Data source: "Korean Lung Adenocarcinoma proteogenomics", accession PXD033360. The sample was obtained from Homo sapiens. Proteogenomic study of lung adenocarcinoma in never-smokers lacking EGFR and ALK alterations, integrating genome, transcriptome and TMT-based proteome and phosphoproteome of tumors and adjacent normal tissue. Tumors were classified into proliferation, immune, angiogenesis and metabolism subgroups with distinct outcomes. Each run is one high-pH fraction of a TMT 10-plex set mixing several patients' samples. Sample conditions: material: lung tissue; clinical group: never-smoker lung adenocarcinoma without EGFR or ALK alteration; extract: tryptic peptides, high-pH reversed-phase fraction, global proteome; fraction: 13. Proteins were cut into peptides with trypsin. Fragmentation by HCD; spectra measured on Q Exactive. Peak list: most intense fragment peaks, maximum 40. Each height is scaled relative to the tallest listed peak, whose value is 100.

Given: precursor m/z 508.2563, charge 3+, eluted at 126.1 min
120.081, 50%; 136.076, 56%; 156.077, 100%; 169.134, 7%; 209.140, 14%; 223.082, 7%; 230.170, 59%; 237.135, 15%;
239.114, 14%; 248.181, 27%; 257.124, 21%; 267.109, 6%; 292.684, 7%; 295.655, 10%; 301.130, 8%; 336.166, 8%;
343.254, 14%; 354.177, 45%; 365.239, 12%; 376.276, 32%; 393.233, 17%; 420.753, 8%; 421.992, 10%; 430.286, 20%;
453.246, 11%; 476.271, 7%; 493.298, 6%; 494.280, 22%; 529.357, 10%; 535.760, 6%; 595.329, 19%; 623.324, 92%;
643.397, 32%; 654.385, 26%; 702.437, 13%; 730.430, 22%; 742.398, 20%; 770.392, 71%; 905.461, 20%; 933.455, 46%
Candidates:
- [+229.1629]-YTEFYHVPTH (prob. 99%)
Elemental formula: C70[13C]4H100N15[15N]O19; Calculated mass: 1521.7455 Da; Mass error: +1.0 ppm; Matched intensity: 75%; Bonds covered: 9 of 9; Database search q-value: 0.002; Protein: PDZ and LIM domain protein 5 (PDLIM5, Q96HC4); Measured neutral mass: 1521.747 Da; Termini: one end was not made by the enzyme; Order taken from the database: none
Peak annotations: 156.077 -> y1, 257.124 -> y2, 354.177 -> y3, 453.246 -> y4, 295.655 -> y5++, 393.233 -> b1, 494.280 -> b2, 623.324 -> b3, 770.392 -> b4, 933.455 -> b5, 535.760 -> b6++, 239.114 -> y2-H2O, 336.166 -> y3-H2O, 476.271 -> b2-H2O, 365.239 -> a1, 595.329 -> a3, 742.398 -> a4, 905.461 -> a5, 209.140 -> int HV-CO, 237.135 -> int HV, 301.130 -> int YH, 120.081 -> F immonium, 136.076 -> Y immonium, 230.170 -> tag ion